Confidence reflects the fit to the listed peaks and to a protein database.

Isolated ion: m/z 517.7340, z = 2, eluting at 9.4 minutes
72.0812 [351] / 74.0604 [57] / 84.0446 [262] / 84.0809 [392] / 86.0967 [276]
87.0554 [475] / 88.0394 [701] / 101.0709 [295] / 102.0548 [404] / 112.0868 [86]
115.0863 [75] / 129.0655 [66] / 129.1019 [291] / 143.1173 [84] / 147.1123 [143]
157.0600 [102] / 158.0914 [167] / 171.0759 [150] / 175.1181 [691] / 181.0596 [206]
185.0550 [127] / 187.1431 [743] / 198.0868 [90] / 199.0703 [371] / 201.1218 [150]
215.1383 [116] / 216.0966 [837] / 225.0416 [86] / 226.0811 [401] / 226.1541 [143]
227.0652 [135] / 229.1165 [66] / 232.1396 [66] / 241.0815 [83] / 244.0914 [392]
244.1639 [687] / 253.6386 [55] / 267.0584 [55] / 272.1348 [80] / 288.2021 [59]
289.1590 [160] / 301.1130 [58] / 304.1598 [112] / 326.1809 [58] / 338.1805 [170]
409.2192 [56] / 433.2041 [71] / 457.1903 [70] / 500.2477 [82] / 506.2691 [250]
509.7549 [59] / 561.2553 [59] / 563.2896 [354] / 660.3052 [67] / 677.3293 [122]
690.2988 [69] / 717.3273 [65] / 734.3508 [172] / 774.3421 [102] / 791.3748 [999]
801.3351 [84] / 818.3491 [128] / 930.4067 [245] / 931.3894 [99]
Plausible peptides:
#1 NEGGNGPAYR (99%)
Molecular formula: C42H63N15O16
Theoretical neutral mass: 1033.4577 Da
Mass error: -4.1 ppm
Explained intensity: 46%
Stretches of unproven order: N1-E2
Peak labels: 175.1181 = y_1 | 338.1805 = y_2 | 409.2192 = y_3 | 506.2691 = y_4 | 563.2896 = y_5 | 677.3293 = y_6 | 734.3508 = y_7 | 791.3748 = y_8 | 244.0914 = b_2 | 301.1130 = b_3 | 158.0914 = y_1-NH3 | 660.3052 = y_6-NH3 | 717.3273 = y_7-NH3 | 774.3421 = y_8-NH3 | 226.0811 = b_2-H2O | 227.0652 = b_2-NH3 | 87.0554 = a_1 | 216.0966 = a_2 | 84.0446 = imm(E-H2O) | 102.0548 = imm(E) | 112.0868 = imm(R-NH3)

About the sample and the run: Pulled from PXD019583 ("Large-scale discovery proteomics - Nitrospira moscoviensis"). Species: Nitrospira moscoviensis. Sample details: run type: fraction series; strain: M-1; genome: NZ_CP011801.1; material: cells; medium: NOB mineral salts medium with nitrite; setting: membrane bioreactor, steady state; extract: soluble protein fraction, high pH reversed-phase fractionated; fraction: high pH fraction 1. Enzyme: trypsin. The spectra were recorded on Q Exactive.